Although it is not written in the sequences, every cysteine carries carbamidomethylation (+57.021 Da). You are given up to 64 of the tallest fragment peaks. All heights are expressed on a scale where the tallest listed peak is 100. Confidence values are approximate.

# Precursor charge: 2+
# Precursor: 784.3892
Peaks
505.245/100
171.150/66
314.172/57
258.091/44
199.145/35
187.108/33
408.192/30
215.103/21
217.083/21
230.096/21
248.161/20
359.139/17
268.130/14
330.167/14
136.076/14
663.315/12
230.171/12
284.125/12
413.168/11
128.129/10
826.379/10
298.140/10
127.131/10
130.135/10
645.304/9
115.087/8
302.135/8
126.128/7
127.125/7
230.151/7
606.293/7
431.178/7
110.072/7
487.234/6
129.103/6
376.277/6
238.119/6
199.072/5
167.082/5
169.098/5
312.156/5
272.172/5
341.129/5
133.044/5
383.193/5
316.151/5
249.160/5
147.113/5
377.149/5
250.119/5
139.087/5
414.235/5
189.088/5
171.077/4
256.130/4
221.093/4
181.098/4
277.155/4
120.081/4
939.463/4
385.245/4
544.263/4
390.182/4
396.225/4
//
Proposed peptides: {"VVN(+0.98)VSELYGTPCTK": "99%"}
Monoisotopic mass: 1566.7600 Da | Matched intensity: 80% | Bonds covered: 10 of 13 | Stretches of unproven order: V4-E6
Assignments:
mz,ion
505.245,y4
171.150,a2
314.172,b3
258.091,PC internal
199.145,b2
187.108,VS internal
408.192,y3
215.103,VN(+0.98) internal
217.083,SE internal
230.096,PC-CO internal
248.161,y2
359.139,TPC internal
330.167,SEL internal
136.076,imm(Y)
663.315,y6
284.125,N(+0.98)VS-H2O internal
826.379,y7
298.140,VSE-H2O internal
645.304,y6-H2O
302.135,N(+0.98)VS internal
230.151,y2-H2O
606.293,y5
431.178,N(+0.98)VSE internal
487.234,y4-H2O
129.103,y1-H2O
238.119,GTP-H2O internal
199.072,SE-H2O internal
169.098,VS-H2O internal
312.156,SEL-H2O internal
341.129,TPC-H2O internal
133.044,imm(C(cam))
316.151,VSE internal
249.160,LY-CO internal
147.113,y1
189.088,SE-CO internal
256.130,GTP internal
221.093,YG internal
277.155,LY internal
939.463,y8
390.182,y3-H2O

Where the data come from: The sample was sourced from Mus musculus. Conditions of this sample: strain: C57BL/6J; material: pancreatic islets.